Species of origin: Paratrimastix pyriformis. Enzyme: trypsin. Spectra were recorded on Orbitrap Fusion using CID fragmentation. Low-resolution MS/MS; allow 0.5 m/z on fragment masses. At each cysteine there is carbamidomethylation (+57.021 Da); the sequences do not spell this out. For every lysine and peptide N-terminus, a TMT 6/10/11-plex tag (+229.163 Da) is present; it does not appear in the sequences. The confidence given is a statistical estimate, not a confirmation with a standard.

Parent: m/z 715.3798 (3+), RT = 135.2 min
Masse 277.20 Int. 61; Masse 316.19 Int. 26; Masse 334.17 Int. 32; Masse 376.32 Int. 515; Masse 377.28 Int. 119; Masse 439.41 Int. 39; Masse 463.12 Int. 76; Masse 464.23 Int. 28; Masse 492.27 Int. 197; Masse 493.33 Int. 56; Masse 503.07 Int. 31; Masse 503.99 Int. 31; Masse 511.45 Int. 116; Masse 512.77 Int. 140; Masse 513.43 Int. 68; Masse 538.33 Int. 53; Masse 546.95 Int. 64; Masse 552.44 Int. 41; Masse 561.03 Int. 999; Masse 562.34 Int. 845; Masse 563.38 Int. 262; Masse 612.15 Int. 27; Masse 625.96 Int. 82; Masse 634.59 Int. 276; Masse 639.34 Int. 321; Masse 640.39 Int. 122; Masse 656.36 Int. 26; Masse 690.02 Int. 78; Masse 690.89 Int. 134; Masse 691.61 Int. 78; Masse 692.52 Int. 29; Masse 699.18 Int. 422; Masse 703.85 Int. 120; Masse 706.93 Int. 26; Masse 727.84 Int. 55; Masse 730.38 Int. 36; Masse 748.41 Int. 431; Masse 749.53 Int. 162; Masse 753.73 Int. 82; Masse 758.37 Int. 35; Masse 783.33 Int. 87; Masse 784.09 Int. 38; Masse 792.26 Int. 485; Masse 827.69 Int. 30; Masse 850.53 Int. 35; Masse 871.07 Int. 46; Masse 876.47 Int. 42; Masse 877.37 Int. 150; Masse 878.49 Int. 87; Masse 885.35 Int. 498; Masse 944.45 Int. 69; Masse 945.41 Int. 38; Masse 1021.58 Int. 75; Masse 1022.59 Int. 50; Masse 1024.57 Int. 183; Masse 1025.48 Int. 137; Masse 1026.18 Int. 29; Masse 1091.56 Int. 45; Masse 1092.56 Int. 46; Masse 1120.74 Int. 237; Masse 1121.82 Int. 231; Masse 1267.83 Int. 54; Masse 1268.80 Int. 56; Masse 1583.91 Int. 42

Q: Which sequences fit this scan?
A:
1) YVFPNGNVFEGEWK [very high]

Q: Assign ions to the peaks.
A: 376.32 (y1+ +K) | 562.34 (y2+ +W) | 748.41 (y4+ +GE) | 877.37 (y5+ +E) | 439.41 (y5++) | 1024.57 (y6+ +F) | 512.77 (y6++) | 753.73 (y11++) | 492.27 (b2+ +YV) | 639.34 (b3+ +F) | 850.53 (b5+ +PN) | 1021.58 (b7+ +GN) | 511.45 (b7++) | 1120.74 (b8+ +V) | 561.03 (b8++) | 634.59 (b9++ +F) | 699.18 (b10++ +E) | 792.26 (b12++ +GE) | 885.35 (b13++ +W) | 730.38 (y4-H2O+) | 690.02 (b10-H2O++) | 783.33 (b12-H2O++ or b12-NH3++) | 377.28 (y1+ isotope) | 493.33 (b2+ isotope) | 563.38 (y2+ isotope) | 640.39 (b3+ isotope) | 749.53 (y4+ isotope) | 878.49 (y5+ isotope) | 1022.59 (b7+ isotope) | 1025.48 (y6+ isotope)